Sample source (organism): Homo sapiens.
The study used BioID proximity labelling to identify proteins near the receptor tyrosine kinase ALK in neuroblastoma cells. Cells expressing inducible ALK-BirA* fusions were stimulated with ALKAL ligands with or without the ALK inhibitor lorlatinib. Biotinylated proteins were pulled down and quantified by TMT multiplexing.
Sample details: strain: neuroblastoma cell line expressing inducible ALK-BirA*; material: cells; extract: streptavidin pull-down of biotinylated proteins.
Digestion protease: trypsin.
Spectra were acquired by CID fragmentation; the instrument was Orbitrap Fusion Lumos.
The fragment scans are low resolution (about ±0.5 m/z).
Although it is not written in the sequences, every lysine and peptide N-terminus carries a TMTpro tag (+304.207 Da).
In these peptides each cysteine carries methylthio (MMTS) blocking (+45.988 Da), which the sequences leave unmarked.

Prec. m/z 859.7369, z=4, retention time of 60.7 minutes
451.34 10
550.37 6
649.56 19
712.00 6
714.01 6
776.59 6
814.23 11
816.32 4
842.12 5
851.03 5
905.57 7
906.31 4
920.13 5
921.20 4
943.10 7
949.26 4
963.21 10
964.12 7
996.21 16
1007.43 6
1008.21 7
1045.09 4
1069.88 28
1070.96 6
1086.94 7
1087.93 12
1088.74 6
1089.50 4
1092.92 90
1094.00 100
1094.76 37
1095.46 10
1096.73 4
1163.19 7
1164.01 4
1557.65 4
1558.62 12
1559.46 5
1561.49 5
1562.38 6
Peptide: IEENSLKEEESIEGEKEVK
Confidence: confident, 99%
Modifications: only the fixed ones; Calculated mass: 3434.9138 Da; Explained intensity: 29%; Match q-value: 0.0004; Source protein: Chromodomain-helicase-DNA-binding protein 4 (CHD4, Q14839); Taxon: Homo sapiens
Fragment assignments:
451.34: y1+
550.37: y2+
649.56: y6++
714.01: y7++
814.23: y9++
943.10: y11++
816.32: y13+++
712.00: b7++
776.59: b8++
905.57: b10++
949.26: b11++
1069.88: b13++
1163.19: b15++
963.21: b17+++
996.21: b18+++